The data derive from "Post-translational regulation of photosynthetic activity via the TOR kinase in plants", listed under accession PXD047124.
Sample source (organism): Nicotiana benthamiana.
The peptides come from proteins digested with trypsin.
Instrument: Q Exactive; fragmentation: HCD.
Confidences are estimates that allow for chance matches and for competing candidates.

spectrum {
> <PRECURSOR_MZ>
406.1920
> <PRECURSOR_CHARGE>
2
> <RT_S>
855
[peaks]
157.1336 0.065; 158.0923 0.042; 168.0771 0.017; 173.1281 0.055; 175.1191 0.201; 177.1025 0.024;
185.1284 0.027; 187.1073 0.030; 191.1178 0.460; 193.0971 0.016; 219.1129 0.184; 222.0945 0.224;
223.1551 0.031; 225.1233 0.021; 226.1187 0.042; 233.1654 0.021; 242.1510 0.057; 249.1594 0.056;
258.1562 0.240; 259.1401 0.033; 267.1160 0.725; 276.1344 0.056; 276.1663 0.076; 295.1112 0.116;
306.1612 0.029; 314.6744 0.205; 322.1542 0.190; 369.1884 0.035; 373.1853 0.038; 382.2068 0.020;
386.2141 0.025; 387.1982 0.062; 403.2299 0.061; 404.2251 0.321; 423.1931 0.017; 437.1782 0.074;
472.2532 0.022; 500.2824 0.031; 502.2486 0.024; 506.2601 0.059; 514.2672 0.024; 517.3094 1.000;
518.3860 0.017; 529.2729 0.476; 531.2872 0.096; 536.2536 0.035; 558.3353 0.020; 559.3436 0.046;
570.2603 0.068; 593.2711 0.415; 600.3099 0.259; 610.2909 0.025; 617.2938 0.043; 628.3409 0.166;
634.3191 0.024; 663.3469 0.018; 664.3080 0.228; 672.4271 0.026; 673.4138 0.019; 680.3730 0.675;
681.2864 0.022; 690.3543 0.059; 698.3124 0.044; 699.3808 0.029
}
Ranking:
- FAGVDM[Oxidation]R, 99%
Modifications: oxidation on M6; Bonds covered: 6 of 6; Observed mass: 810.369 Da
Ions assigned: y1-NH3 at 158.0923 | y1 at 175.1191 | a2 at 191.1178 | b2 at 219.1129 | y2-CH4SO at 258.1562 | b3 at 276.1344 | y2 at 322.1542 | y3-CH4SO at 373.1853 | y3 at 437.1782 | y4-CH4SO at 472.2532 | y5-CH4SO at 529.2729 | y4 at 536.2536 | y5 at 593.2711 | y6-CH4SO at 600.3099 | y6 at 664.3080